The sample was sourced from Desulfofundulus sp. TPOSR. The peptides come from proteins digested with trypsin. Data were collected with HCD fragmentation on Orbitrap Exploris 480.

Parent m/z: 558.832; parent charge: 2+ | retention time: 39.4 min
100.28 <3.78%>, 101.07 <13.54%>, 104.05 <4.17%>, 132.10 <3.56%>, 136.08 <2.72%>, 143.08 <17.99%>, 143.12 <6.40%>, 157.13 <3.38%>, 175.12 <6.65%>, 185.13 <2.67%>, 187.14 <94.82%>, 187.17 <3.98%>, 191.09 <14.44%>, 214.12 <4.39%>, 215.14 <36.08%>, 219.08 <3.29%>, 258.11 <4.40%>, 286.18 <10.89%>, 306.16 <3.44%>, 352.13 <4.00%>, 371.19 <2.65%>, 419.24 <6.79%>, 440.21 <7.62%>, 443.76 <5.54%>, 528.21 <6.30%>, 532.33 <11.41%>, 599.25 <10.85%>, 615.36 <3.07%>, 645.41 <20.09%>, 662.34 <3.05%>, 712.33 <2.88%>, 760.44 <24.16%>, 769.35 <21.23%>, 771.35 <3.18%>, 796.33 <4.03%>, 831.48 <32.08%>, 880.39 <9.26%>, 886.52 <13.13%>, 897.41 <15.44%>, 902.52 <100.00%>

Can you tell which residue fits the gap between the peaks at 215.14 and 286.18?
The observed gap, 71.04, agrees with the residue mass of alanine (A), 71.04.

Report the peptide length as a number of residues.
10 amino acid residues.

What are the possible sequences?
TLAADILLMR
Probability correct: 0.90
Alternatives: n/a

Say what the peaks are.
y(8)+ 902.52 | a(2)+ 187.14 | b(2)+ 215.14 | y(7)+ 831.48 | y(6)+ 760.44 | y(5)+ 645.41 | internal AA 143.08 | y(4)+ 532.33 | b(3)+ 286.18 | y(3)+ 419.24 | y(1)+ 175.12 | internal AAD 258.11 | immonium M 104.05 | y(2)+ 306.16 | internal LA-CO 157.13 | internal LA 185.13 | internal LAAD 371.19

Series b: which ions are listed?
b2 and b3.

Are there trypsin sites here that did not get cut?
Missed sites: 0.

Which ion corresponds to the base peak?
Ion: y(8)+. m/z: 902.52. Corresponds to the last 8 residues (AADILLMR), charge 1+.